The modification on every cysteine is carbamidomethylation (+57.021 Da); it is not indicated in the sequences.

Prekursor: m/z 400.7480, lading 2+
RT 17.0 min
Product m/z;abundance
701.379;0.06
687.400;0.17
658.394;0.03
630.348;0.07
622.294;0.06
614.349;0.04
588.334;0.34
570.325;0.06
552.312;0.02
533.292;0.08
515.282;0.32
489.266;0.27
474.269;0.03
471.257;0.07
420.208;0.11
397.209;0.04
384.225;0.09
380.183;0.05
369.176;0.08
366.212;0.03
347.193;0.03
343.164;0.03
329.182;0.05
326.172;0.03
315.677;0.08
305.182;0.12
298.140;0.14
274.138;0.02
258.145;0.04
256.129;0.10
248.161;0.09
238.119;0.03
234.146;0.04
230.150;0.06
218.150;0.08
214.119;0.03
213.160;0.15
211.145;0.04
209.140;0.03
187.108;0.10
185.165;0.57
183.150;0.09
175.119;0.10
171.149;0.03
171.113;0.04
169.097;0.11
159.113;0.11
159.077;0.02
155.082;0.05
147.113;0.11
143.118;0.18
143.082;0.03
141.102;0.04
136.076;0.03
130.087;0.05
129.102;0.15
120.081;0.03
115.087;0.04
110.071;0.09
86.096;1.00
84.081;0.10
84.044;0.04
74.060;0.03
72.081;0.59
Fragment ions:
147.113 → y1
248.161 → y2
305.182 → y3
489.266 → y5
588.334 → y6
687.400 → y7
213.160 → b2
129.102 → y1-H2O
130.087 → y1-NH3
230.150 → y2-H2O
384.225 → y4-H2O
471.257 → y5-H2O
570.325 → y6-H2O
185.165 → a2
155.082 → PG internal
159.077 → GT internal
238.119 → PGT-H2O internal
256.129 → PGT internal
343.164 → SPGT internal
72.081 → Imm-V
74.060 → Imm-T
84.081 → Imm-K-NH3
86.096 → Imm-L/I
Sequence: IVVSPGTK
Confidence in the match: near certain, 99%
Chemical formula: C36H65N9O11 | Calculated mass: 799.4804 Da | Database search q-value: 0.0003 | Measured neutral mass: 799.481 Da
Looks chimeric with: VSVPAEAK (2+, m/z 400.73): b2 187.108, y2 218.150, y3 347.193, y5 515.282, y6 614.349, y7 701.379

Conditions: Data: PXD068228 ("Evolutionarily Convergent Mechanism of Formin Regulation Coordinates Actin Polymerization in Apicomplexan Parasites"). Sample origin: Toxoplasma gondii ME49. Conditions of this sample: strain: ME49; extract: in-gel tryptic digest. Digestion of the proteins employed trypsin. The instrument used was Orbitrap Eclipse.